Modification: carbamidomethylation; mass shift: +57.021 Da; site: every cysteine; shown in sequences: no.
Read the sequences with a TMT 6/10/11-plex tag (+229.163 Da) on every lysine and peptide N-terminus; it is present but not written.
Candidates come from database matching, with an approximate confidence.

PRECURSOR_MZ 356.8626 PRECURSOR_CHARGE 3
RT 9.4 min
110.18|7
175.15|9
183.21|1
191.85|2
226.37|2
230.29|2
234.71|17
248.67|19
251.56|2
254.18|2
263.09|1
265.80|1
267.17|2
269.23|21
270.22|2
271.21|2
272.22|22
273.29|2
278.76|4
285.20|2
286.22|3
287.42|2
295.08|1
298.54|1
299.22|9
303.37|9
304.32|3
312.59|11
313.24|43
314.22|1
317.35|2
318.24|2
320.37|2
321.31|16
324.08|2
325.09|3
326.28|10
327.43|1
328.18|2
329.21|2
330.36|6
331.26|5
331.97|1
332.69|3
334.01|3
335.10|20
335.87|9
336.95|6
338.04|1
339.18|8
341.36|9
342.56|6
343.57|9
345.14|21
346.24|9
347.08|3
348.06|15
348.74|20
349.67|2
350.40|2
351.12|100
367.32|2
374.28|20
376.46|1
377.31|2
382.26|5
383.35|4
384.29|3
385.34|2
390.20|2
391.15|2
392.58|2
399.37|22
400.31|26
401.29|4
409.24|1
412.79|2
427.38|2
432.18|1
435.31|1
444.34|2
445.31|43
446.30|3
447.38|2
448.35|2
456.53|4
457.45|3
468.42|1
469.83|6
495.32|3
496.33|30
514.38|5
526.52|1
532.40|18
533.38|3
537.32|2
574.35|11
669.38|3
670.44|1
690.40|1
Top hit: GASSHQPR, probable, 95%
Modified residues: only the fixed ones
Molecular formula: C41[13C]4H74N15[15N]O14
Precursor error: -1.4 ppm
Matched intensity: 44%
Cleavages seen: 5 of 7
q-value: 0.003
Source protein: NEDD4-binding protein 1 (N4BP1, O75113)
Fragment annotation: [(175.15, "y1"), (272.22, "y2"), (400.31, "y3"), (537.32, "y4"), (269.23, "y4++"), (312.59, "y5++"), (445.31, "b3"), (532.40, "b4"), (669.38, "b5"), (335.10, "b5++"), (399.37, "b6++"), (382.26, "y3-H2O"), (326.28, "b5-H2O++"), (330.36, "a2"), (351.12, "precursor-H2O+++"), (110.18, "imm H"), (401.29, "y3 M+1"), (446.30, "b3 M+1"), (533.38, "b4 M+1"), (670.44, "b5 M+1")]

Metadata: Sample from Homo sapiens. enzyme=trypsin. Fragmentation: CID; instrument: Orbitrap Fusion Lumos. Fragment masses are of low resolution, good to about 0.5 m/z.